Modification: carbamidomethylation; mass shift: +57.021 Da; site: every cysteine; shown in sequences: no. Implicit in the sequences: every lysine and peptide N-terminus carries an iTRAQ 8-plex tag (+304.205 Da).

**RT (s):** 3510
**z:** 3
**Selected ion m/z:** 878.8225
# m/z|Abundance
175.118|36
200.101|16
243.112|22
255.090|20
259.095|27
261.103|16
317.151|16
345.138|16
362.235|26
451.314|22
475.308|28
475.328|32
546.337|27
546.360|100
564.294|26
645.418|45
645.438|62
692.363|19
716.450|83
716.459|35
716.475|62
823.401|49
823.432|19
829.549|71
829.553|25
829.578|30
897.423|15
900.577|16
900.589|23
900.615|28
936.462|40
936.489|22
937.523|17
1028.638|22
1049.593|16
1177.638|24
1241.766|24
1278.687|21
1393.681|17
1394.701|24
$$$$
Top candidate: GLAVAIAQNVDTGAILMQGFANR (0.99)
Modified residues: only the fixed ones; Elemental formula: C108[13C]7H192N33[15N]O34S; Theoretical neutral mass: 2633.4266 Da; Taxon: Arachis hypogaea
Peak annotations:
ion	m/z
y1	175.118
internal AQ	200.101
internal DTGA	345.138
b1	362.235
b3	546.360
y5	564.294
b4	645.418
b5	716.459
y7	823.401
b6	829.549
b7	900.577
y8	936.462
b8	1028.638
b10	1241.766
y12	1278.687
y13	1393.681

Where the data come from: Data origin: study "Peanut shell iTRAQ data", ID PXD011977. Sample organism: Arachis hypogaea. Experimental condition: run type: fraction series; material: shell; extract: high-pH reversed-phase peptide fraction; itraq channels: mixed treatment conditions. The peptides come from proteins digested with trypsin. Instrument for these spectra: TripleTOF 5600.